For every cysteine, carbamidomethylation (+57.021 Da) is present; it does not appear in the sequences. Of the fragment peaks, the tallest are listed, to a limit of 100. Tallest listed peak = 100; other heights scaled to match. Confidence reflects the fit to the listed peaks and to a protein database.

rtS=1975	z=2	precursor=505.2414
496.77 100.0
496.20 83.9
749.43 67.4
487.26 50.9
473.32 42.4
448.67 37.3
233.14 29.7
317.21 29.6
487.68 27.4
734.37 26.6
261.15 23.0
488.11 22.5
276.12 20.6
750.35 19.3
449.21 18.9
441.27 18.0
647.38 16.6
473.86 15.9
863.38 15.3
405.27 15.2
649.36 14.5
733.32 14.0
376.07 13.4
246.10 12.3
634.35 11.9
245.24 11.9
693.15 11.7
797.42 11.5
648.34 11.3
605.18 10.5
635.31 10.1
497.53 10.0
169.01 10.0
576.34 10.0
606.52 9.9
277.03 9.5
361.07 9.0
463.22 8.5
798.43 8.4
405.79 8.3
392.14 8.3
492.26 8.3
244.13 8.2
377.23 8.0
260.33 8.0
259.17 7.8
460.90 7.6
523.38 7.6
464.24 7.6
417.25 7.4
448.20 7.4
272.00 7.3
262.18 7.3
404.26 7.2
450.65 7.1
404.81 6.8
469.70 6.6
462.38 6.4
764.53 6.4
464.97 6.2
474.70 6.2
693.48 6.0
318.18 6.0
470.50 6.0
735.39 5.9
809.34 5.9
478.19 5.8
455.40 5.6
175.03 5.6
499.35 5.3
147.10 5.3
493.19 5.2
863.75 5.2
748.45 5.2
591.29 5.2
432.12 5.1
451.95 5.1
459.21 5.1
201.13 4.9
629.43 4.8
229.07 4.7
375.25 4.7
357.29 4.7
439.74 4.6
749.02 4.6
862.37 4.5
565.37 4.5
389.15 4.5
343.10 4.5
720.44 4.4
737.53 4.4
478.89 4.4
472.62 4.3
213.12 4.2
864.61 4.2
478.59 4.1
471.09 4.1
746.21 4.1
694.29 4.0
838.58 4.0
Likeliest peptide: M[Oxidation]IDM[Oxidation]GLAAR
Assignment confidence: near certain
Modifications: oxidation on M1 and oxidation on M4
Formula: C40H72N12O14S2
Share of listed intensity explained: 30%
Bonds covered: 7 of 8
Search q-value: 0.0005
Measured neutral mass: 1008.468 Da
Fragment annotation:
* 496.20 = p-H2O++
* 749.43 = y7
* 487.26 = y5
* 233.14 = a2
* 317.21 = y3
* 261.15 = b2
* 750.35 = y7 iso1
* 376.07 = b3
* 246.10 = y2
* 634.35 = y6
* 693.15 = b6
* 244.13 = y5++ or b2-NH3
* 175.03 = y1
* 862.37 = y8

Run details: The sample was prepared from Prymnesium parvum. Conditions of this sample: strain: 12B1; material: lyophilized cell pellet; extract: tryptic peptides (urea/SDS lysate). The digesting enzyme was trypsin. Precursors were fragmented using CID; instrument: Orbitrap Fusion. Fragment masses are of low resolution, good to about 0.5 m/z.